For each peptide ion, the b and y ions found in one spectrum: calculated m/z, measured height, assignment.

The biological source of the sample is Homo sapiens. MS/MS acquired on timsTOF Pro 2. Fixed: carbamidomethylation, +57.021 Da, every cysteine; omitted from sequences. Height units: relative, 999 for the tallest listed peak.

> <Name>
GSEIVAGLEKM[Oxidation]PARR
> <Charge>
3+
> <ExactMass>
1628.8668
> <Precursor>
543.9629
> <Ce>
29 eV
572.8164  999 <y10^2>
622.3506  713 <y11^2>
387.7238  461 <y6^2>
331.2201  444 <y2>
678.8926  410 <y12^2>
743.4139  410 <y13^2>
537.2979  397 <y9^2>
387.1874  367 <b4>
508.7871  312 <y8^2>
786.9299  290 <y14^2>
274.1034  256 <b3>
486.2558  226 <b5>
499.3099  196 <y4>
727.3985  137 <b8>

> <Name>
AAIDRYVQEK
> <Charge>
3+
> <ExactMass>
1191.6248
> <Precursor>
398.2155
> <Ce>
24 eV
469.2405  999 <y7^2>
525.7825  958 <y8^2>
527.2936  866 <b5>
561.3011  836 <y9^2>
411.7271  754 <y6^2>
276.1554  744 <y2>
503.2824  560 <y4>
666.3457  520 <y5>
371.1925  336 <b4>
690.3569  194 <b6>
937.4738  184 <y7>
822.4468  92 <y6>

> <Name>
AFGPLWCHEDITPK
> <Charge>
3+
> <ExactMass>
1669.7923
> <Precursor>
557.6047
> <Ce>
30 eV
345.2133  999 <y3>
420.2165  999 <y7^2>
593.2715  999 <y9^2>
458.2973  962 <y4>
702.3668  852 <y6>
726.8506  742 <y12^2>
500.2318  715 <y8^2>
1185.5358  605 <y9>
800.3848  578 <y13^2>
244.1656  559 <y2>
649.8135  559 <y10^2>
573.3243  495 <y5>
698.3399  431 <y11^2>
1298.6198  385 <y10>
672.3504  330 <b6>
839.4258  330 <y7>
999.4564  82 <y8>

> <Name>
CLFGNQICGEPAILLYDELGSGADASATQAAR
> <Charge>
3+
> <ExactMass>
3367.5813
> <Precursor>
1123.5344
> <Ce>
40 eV
581.7760  999 <y13^2>
954.9685  694 <y19^2>
890.4326  669 <y9>
1188.5875  652 <y24^2>
546.2994  610 <y5>
1162.5447  601 <y13>
638.3180  576 <y14^2>
841.8845  576 <y17^2>
1179.4922  576 <b10>
702.8393  567 <y15^2>
592.2548  542 <b5>
1268.6028  533 <y25^2>
1347.5820  533 <b12>
317.1932  508 <y3>
617.3365  508 <y6>
704.3686  500 <y7>
898.4265  500 <y18^2>
1404.6714  474 <y15>
1011.5106  457 <y20^2>
478.2119  449 <b4>
421.1904  440 <b3>
961.4697  415 <y10>
1105.5232  415 <y12>
1018.4912  406 <y11>
1460.6661  372 <b13>
1095.5555  364 <y22^2>
720.3134  339 <b6>
833.3975  339 <b7>
775.4057  254 <y8>
445.2518  220 <y4>
1275.6288  195 <y14>
993.4281  169 <b8>

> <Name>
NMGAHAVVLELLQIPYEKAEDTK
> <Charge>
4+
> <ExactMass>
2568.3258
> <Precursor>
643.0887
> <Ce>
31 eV
1080.5208  999 <y9>
774.4194  760 <y13^2>
582.2453  650 <b6>
717.8774  625 <y12^2>
983.4680  478 <y8>
681.3137  472 <b7>
540.7640  466 <y9^2>
780.3821  386 <b8>
661.3353  343 <y11^2>
374.1493  319 <b4>
893.4662  313 <b9>
511.2082  294 <b5>
1022.5088  288 <b10>
1434.7474  282 <y12>
563.2672  184 <y5>
1135.5929  159 <b11>
691.3621  153 <y6>

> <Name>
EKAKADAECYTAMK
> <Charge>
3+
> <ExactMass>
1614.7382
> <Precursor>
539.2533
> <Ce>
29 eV
613.3014  999 <y5>
450.2381  875 <y4>
773.3320  869 <y6>
679.8076  780 <y12^2>
349.1904  674 <y3>
387.1697  609 <y6^2>
973.4117  579 <y8>
644.2890  544 <y11^2>
528.3140  502 <b5>
278.1533  455 <y2>
902.3746  449 <y7>
583.7610  443 <b10^2>
329.1819  372 <b3>
457.2769  349 <b4>
1003.4513  325 <b9>
1088.4387  301 <y9>
1159.4758  296 <y10>
643.3409  272 <b6>
714.3781  266 <b7>
1358.6079  266 <y12>
1166.5146  236 <b10>
1267.5624  177 <b11>
843.4207  165 <b8>

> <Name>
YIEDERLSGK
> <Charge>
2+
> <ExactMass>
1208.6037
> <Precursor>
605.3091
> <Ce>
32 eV
291.1663  999 <y3>
933.4636  743 <y8>
689.3940  710 <y6>
560.3515  644 <y5>
1046.5476  537 <y9>
919.4520  520 <b7>
1063.5055  355 <b9>
804.4210  330 <y7>

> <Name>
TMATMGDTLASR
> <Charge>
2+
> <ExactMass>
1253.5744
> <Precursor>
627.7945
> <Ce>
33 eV
719.3682  999 <y7>
547.3198  581 <y5>
951.4564  493 <y9>
850.4088  462 <y8>
304.1326  453 <b3>
1022.4935  436 <y10>
662.3468  286 <y6>
1153.5341  264 <y11>
405.1802  255 <b4>
333.1881  238 <y3>
708.2691  211 <b7>
446.2722  150 <y4>
233.0954  97 <b2>
536.2207  40 <b5>

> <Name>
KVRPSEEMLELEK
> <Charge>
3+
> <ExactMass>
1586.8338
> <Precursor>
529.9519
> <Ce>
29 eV
276.1554  999 <y2>
413.7245  994 <b7^2>
535.7868  880 <b9^2>
389.2395  783 <y3>
631.3661  767 <y5>
680.8425  756 <y11^2>
697.3992  551 <b6>
600.3081  545 <b10^2>
479.2448  540 <b8^2>
730.3767  524 <y12^2>
721.3714  459 <b12^2>
518.2820  427 <y4>
762.4066  400 <y6>
349.2032  389 <b6^2>
1199.6089  373 <b10>
891.4492  356 <y7>
656.8501  351 <b11^2>
1204.5765  330 <y10>
568.3566  313 <b5>
957.4822  232 <b8>
826.4418  157 <b7>
1020.4918  151 <y8>
1070.5663  119 <b9>